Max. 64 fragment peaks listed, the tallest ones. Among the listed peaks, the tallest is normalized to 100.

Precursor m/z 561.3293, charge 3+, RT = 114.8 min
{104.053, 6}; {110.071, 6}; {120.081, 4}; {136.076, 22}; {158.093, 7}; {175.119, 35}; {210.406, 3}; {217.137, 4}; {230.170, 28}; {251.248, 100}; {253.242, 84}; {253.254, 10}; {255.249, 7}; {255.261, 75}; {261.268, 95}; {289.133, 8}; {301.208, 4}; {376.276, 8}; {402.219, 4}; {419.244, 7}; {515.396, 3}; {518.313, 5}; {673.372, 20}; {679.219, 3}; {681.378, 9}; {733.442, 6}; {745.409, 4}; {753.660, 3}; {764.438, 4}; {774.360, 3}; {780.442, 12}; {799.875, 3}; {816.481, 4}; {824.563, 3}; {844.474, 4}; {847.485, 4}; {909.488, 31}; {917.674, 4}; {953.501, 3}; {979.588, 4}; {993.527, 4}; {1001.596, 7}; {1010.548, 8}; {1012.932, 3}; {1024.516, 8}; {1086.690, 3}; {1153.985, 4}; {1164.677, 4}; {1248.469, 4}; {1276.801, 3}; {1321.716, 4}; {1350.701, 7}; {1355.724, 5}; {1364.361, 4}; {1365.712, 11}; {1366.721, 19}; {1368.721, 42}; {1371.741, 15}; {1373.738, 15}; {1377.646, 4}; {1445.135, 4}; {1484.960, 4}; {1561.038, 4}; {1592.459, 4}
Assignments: 104.05 [imm M], 136.08 [imm Y], 158.09 [y1-NH3+], 175.12 [y1+], 230.17 [cleaved tag], 289.13 [y2-NH3+], 301.21 [b1+], 402.22 [y3-NH3+], 419.24 [y3+], 518.31 [y4+], 681.38 [y5+], 780.44 [y6+], 909.49 [y7+], 1001.60 [b5+], 1024.52 [y8+], 1164.68 [b6+]
What it could be: {"[+229.1629]-AK[+229.1629]DEVYVLMR": "near certain, 99%"}
Mass error: +1.3 ppm | Share of listed intensity explained: 24% | Cleavages seen: 8 of 9 | Protein match: DUF1330 domain-containing protein (MGAL_10B028716, A0A8B6EC95) | Position in protein: 41-50 | Protein's organism: Mytilus galloprovincialis | Measured neutral mass: 1680.966 Da | Residues the ladder does not order: L8-M9

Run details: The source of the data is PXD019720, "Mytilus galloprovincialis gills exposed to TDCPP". The sample material stems from Mytilus galloprovincialis. Experimental condition: run type: fraction series; material: gills; mixed conditions: control, solvent control (acetone) and TDCPP 10 µg/L at 7 and 28 days; extract: high pH reversed-phase peptide fraction; fraction: fraction 5. Cleaved with trypsin. Measured on LTQ Orbitrap Elite.